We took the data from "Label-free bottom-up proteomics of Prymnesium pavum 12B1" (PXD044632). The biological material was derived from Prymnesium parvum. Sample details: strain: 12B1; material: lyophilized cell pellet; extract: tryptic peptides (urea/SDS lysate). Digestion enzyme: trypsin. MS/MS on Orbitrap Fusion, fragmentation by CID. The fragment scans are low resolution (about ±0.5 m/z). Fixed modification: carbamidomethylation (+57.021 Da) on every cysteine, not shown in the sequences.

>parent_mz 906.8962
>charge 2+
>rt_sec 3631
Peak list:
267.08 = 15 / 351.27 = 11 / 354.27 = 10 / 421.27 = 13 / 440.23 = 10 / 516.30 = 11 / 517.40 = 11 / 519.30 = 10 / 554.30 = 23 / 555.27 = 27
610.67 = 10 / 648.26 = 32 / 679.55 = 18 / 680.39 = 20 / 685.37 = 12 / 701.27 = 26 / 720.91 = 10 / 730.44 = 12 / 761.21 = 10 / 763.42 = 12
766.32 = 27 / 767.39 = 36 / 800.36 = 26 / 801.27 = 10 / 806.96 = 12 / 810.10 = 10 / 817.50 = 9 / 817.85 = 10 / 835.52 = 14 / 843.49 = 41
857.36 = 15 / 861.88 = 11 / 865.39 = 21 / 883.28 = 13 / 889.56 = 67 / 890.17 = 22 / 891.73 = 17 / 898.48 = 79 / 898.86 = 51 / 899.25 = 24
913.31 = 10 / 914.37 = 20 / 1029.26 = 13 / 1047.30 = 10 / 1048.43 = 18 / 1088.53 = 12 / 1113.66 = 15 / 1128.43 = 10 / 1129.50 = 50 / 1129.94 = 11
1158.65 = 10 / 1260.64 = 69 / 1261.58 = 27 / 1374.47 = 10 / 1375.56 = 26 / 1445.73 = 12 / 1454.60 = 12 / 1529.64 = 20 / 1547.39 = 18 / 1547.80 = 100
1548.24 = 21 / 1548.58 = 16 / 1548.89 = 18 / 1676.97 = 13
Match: HETADMNTFSYGVANR 0.99
Mods: none; Elemental formula: C76H113N23O27S; Monoisotopic mass: 1811.7897 Da; Precursor mass error: -6.5 ppm; Bond coverage: 9 of 15; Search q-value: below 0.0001; Species: Prymnesium parvum; Measured neutral mass: 1811.778 Da; Order not fixed by the main ion series: H1-E2, N7-T8, G12-R16
Peak identities: 516.30 is y(5), 679.55 is y(6), 766.32 is y(7), 913.31 is y(8), 1128.43 is y(10), 1374.47 is y(12), 1445.73 is y(13), 267.08 is b(2), 554.30 is b(5), 685.37 is b(6), 1047.30 is b(9), 1529.64 is y(14)-NH3, 421.27 is b(4)-H2O, 883.28 is b(8)-NH3, 1029.26 is b(9)-H2O, 898.86 is precursor-NH3 2+